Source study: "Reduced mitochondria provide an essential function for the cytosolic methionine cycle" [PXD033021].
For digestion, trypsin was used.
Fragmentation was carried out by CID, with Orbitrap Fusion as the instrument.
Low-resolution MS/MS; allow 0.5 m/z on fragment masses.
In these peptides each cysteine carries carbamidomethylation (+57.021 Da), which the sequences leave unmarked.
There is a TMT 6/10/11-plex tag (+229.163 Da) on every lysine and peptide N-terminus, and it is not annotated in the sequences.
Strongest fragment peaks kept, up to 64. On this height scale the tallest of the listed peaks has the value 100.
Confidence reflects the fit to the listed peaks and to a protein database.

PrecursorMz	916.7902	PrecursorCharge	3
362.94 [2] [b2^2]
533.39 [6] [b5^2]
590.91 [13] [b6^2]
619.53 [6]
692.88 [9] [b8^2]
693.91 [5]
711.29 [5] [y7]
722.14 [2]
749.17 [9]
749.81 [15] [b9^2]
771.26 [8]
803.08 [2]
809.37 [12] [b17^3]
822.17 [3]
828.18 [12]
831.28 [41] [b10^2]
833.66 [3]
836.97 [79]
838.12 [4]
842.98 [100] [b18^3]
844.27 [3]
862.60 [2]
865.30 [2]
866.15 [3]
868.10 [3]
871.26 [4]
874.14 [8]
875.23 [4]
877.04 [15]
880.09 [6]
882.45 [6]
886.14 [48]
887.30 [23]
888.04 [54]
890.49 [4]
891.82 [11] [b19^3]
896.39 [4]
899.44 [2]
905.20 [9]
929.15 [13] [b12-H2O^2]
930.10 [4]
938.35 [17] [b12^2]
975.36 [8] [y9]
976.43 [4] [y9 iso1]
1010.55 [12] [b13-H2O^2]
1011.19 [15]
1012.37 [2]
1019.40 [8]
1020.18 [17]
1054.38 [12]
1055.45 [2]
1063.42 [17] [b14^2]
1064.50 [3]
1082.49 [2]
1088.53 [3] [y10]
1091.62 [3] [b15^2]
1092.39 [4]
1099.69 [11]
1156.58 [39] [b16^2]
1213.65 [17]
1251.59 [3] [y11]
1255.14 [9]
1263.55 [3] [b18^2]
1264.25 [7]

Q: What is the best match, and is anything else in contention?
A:
1. KHPEDDGFLYITYSGENTFG - 99%

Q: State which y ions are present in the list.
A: y7, y9, y10 and y11.

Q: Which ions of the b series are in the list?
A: b2, b5, b6, b8, b9, b10, b12, b14, b15, b16, b17, b18 and b19.